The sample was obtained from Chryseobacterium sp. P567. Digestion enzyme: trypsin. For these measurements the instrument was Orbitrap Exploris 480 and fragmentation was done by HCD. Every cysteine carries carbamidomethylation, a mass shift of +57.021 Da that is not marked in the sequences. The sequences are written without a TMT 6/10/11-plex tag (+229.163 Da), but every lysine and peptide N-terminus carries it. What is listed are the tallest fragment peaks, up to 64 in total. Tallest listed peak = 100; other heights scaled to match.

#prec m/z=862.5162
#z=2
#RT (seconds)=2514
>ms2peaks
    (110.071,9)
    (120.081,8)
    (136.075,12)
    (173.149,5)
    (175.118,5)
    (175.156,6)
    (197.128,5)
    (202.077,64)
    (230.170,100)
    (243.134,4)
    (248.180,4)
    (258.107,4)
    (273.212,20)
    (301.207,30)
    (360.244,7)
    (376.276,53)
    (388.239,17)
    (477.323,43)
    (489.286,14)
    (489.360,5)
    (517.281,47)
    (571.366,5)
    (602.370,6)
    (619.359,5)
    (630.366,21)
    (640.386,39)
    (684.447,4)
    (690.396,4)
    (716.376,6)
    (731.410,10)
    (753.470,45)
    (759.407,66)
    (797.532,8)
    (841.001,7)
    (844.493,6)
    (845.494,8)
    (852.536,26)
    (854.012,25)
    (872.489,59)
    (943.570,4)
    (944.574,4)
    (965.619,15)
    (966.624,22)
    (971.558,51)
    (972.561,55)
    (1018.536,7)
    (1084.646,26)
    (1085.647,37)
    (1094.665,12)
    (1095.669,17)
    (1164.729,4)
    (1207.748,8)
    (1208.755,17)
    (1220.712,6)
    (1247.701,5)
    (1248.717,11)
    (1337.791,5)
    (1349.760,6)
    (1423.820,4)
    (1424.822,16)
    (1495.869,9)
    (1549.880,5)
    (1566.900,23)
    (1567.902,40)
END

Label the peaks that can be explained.
136.075 (immonium Y), 230.170 (tag ion), 243.134 (int EL), 273.212 (a1), 301.207 (b1), 360.244 (a2), 376.276 (y1), 388.239 (b2), 477.323 (y2), 489.286 (a3), 517.281 (b3), 602.370 (a4), 630.366 (b4), 640.386 (y3), 731.410 (a5), 753.470 (y4), 759.407 (b5), 844.493 (a6), 852.536 (y5), 872.489 (b6), 943.570 (a7), 944.574 (a7 M+1), 965.619 (y6), 971.558 (b7), 972.561 (b7 M+1), 1084.646 (b8), 1094.665 (y7), 1207.748 (y8), 1247.701 (b9), 1423.820 (y10)

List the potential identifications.
1. ASELELVLYTK, 99%

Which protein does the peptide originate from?
4Fe-4S dicluster domain-containing protein (EU348_18225, A0A411DRM4, Chryseobacterium indologenes), residues 544 to 554 (other genes whose proteins hold it: 1).

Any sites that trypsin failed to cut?
None.

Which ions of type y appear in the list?
y1, y2, y3, y4, y5, y6, y7, y8 and y10.